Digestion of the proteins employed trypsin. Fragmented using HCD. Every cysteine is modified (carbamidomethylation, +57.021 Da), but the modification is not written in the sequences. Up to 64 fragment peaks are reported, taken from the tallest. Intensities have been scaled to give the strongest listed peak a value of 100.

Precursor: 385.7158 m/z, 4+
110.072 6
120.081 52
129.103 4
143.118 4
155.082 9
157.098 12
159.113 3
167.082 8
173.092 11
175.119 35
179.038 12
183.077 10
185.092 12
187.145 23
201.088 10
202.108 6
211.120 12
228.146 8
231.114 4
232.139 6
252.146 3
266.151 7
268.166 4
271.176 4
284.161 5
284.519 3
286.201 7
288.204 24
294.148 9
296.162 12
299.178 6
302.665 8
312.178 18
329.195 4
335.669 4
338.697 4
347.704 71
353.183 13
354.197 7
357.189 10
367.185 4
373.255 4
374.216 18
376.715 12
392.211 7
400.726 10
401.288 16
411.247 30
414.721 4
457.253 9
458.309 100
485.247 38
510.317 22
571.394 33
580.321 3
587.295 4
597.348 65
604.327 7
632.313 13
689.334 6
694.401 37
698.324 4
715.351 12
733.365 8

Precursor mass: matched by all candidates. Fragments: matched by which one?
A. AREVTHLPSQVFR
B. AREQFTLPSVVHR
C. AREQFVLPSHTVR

B, which is AREQFTLPSVVHR. Series b and y, matched ions: 3 for A, 15 for B and 5 for C.

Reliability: 99%
Peak identities: 347.704 y(6)++, 597.348 y(5), 120.081 immonium F, 485.247 b(4), 694.401 y(6), 175.119 y(1), 411.247 y(3), 510.317 y(4), 312.178 y(2), 632.313 b(5), 185.092 int(PS), 715.351 b(6)-H2O, 211.120 b(2)-NH3, 157.098 int(PS-CO), 357.189 b(3), 457.253 a(4), 733.365 b(6), 228.146 b(2), 167.082 int(PS-H2O), 266.151 int(PSV-H2O), 299.178 y(5)++, 232.139 y(6)+++, 110.072 immonium H, 284.161 int(PSV), 414.721 b(7)-H2O++, 338.697 y(6)-H2O++, 329.195 a(3), 367.185 b(6)++, 580.321 y(5)-NH3